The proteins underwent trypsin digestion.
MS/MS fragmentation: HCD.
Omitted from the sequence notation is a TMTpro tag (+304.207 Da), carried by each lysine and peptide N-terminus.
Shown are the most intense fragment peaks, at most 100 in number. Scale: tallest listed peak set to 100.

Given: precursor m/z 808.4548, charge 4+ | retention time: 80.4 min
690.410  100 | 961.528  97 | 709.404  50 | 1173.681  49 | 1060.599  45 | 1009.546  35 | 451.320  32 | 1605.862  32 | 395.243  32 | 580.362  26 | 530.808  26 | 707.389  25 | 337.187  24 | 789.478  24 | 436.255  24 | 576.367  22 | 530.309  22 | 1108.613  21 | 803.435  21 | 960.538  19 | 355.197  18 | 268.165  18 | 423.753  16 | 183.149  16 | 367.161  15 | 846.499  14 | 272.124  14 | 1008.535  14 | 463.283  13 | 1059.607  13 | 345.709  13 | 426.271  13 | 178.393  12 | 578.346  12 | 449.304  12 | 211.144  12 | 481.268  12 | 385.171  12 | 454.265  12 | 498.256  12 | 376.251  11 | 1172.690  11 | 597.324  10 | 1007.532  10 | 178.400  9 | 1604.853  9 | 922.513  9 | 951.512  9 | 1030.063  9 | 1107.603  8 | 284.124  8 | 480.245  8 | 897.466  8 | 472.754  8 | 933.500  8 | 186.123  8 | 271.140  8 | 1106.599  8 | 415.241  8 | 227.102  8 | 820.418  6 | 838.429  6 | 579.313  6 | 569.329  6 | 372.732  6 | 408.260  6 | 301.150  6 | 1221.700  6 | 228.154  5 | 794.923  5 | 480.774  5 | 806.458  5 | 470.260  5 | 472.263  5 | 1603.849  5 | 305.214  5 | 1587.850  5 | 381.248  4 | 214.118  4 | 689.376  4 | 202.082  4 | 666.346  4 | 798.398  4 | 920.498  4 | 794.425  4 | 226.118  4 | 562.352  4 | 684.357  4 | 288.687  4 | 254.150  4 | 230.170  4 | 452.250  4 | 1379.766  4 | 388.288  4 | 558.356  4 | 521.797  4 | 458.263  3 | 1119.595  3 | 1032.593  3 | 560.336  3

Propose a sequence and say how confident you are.
ASLNVGNVLPLGSVPEGTIVSNVEEK - 0.99

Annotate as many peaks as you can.
451.320 [y1+ +K], 580.362 [y2+ +E], 709.404 [y3+ +E], 922.513 [y5+ +NV], 1009.546 [y6+ +S], 1108.613 [y7+ +V], 1221.700 [y8+ +I], 1379.766 [y10+ +GT], 1605.862 [y12+ +PE], 803.435 [y12++], 1030.063 [y17++], 376.251 [b1+ +A], 463.283 [b2+ +S], 576.367 [b3+ +L], 690.410 [b4+ +N], 789.478 [b5+ +V], 846.499 [b6+ +G], 960.538 [b7+ +N], 1059.607 [b8+ +V], 1172.690 [b9+ +L], 562.352 [y2-H2O+], 1587.850 [y12-H2O+], 794.425 [y12-H2O++], 794.923 [y12-NH3++], 558.356 [b3-H2O+], 268.165 [PLG internal], 271.140 [NVG internal], 284.124 [PEG internal], 301.150 [VSN internal], 355.197 [PLGS internal], 381.248 [LPLG internal], 385.171 [PEGT internal], 454.265 [PLGSV internal], 498.256 [PEGTI internal], 597.324 [PEGTIV internal], 305.214 [cleaved tag]

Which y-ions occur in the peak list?
y1, y2, y3, y5, y6, y7, y8, y10, y12 and y17.